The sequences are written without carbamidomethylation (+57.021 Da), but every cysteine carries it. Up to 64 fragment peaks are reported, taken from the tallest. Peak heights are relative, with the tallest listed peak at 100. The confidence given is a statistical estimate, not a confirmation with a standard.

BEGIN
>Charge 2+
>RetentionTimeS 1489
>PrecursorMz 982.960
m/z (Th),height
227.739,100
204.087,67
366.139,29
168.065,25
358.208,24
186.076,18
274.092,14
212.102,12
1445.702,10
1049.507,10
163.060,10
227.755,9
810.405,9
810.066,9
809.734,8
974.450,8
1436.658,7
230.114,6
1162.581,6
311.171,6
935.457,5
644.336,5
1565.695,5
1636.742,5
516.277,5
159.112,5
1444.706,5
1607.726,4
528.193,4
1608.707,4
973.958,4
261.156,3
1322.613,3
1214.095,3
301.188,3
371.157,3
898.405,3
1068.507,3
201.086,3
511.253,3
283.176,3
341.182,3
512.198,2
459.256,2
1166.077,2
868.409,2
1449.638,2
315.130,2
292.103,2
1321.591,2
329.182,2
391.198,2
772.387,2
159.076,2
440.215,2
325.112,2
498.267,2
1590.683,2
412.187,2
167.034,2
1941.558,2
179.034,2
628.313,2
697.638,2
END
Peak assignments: 261.156 -> y2, 358.208 -> y3, 459.256 -> y4, 516.277 -> y5, 644.336 -> y6, 772.387 -> y7, 935.457 -> y8, 1049.507 -> y9, 1162.581 -> y10, 1322.613 -> y11, 1436.658 -> y12, 1565.695 -> y13, 1636.742 -> y14, 868.409 -> y15^2+, 230.114 -> b3, 329.182 -> b4, 1321.591 -> b12, 1449.638 -> b13, 1607.726 -> b15, 341.182 -> y3-NH3, 498.267 -> y5-H2O, 212.102 -> b3-H2O, 311.171 -> b4-H2O, 511.253 -> b6-H2O, 898.405 -> b9-H2O, 1590.683 -> b15-NH3, 301.188 -> a4, 973.958 -> precursor-H2O^2+, 974.450 -> precursor-NH3^2+, 315.130 -> AEN internal, 391.198 -> INY internal
Proposed sequence: AASVAENCINYQQGTPNK (almost certain)
Chemical formula: C81H129N25O30S | Monoisotopic mass: 1963.9058 Da | Share of listed intensity explained: 29% | Cleavages seen: 14 of 17 | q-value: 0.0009 | Precursor neutral mass: 1963.905 Da | Order not fixed by the main ion series: A1-S3, N17-K18

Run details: Digestion protease: trypsin. The spectra were recorded with HCD fragmentation.